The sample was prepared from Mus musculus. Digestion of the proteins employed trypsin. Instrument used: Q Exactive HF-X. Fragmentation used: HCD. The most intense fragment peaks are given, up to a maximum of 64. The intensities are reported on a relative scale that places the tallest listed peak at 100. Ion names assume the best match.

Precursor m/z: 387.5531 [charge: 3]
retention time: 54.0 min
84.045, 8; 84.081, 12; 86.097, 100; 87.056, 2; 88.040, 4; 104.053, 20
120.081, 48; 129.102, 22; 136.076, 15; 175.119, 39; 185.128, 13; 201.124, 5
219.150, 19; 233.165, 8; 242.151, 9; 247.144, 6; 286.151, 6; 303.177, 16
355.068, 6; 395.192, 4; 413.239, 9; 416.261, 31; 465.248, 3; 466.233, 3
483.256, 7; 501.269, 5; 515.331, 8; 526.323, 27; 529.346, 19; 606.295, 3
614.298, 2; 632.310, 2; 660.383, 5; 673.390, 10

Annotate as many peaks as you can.
y1 +R (175.119), y2 +Q (303.177), y3 +L (416.261), y4 +L (529.346), y5 +M (660.383), b2 +QL (242.151), b5 +TSA (501.269), b6 +M (632.310), y2-NH3 (286.151), b5-H2O (483.256), b6-H2O (614.298), Q-NH3 immonium (84.045), L/I immonium (86.097), M immonium (104.053)

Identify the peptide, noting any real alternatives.
QLTSAMLLQR
Conf.: secure
Alternatives: n/a

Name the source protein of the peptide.
E3 SUMO-protein ligase PIAS2 (Pias2, Q8C5D8), residues 298 to 307.